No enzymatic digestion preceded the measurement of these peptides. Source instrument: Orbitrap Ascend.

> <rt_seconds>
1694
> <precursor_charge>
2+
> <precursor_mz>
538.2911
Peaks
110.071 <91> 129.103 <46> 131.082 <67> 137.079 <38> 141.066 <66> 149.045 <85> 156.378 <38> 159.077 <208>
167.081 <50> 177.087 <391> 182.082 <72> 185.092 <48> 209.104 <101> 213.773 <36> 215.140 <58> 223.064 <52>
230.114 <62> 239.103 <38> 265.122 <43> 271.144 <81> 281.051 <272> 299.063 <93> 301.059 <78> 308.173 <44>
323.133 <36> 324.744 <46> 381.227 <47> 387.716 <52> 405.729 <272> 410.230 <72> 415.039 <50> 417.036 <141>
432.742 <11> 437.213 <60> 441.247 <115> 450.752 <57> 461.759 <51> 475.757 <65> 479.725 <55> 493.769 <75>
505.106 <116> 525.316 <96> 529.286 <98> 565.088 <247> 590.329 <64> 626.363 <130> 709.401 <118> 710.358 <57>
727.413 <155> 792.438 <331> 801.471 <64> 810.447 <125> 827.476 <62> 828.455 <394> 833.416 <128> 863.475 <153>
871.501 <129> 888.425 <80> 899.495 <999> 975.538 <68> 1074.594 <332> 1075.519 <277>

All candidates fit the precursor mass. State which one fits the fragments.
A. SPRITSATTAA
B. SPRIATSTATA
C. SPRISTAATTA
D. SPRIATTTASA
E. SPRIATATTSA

Pick D, SPRIATTTASA. b and y ions matched: 2 for A, 4 for B, 2 for C, 8 for D and 6 for E.

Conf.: confident
Assigned peaks:
177.087  y2
185.092  b2
525.316  b5
626.363  b6
727.413  b7
828.455  b8
899.495  b9
493.769  b10²⁺
159.077  y2-H2O
230.114  y3-H2O
167.081  b2-H2O
709.401  b7-H2O
810.447  b8-H2O
405.729  b8-H2O²⁺
441.247  b9-H2O²⁺
871.501  a9
529.286  precursor-H2O²⁺